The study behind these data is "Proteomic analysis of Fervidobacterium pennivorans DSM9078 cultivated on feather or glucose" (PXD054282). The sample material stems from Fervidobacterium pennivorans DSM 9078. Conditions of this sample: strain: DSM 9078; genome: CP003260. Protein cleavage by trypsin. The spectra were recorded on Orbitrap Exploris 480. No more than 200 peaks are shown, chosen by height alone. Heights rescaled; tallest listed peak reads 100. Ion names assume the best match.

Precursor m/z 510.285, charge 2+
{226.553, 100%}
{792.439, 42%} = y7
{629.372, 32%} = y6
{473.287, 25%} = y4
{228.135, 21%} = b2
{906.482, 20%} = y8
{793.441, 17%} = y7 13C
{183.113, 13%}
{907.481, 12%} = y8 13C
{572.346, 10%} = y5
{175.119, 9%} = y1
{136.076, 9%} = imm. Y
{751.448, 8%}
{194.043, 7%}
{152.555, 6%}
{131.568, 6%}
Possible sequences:
1) INYGVANIR - secure
Modifications: none | Elemental formula: C45H74N14O13 | Calculated mass: 1018.5560 Da | Bonds covered: 6 of 8 | From protein: Dehydrogenase (Ferpe_2053, H9UF06) | Position in protein: 155-163 | Taxon: Fervidobacterium pennivorans